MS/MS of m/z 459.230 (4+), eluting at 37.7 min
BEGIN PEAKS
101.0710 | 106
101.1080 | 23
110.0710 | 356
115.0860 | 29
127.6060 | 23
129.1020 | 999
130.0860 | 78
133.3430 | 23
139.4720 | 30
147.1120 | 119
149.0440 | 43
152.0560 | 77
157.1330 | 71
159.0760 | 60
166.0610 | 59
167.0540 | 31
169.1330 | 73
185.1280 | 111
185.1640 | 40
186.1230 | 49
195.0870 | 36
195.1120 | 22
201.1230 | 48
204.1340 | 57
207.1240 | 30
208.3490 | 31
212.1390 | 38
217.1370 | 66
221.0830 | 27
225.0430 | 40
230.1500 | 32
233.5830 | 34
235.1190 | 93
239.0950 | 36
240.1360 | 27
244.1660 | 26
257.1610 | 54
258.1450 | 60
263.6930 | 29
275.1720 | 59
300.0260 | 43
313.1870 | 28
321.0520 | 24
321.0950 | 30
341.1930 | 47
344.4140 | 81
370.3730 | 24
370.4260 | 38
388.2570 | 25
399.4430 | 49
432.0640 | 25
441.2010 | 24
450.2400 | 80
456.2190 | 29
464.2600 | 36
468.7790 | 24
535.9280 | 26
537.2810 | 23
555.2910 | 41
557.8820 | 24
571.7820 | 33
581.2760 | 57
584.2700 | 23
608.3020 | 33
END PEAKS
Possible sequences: none found
Observed mass: 1832.891 Da

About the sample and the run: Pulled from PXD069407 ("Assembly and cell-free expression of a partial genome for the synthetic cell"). A multicistronic plasmid carrying several genes relevant to a synthetic cell, forming a partial minimal genome, was expressed in the recombinant PURE cell-free system. Sample details: material: cell-free expression reaction (PURE system); time: 16 h at 37 °C; extract: tryptic digest. Digested with trypsin. These spectra were measured on Q Exactive.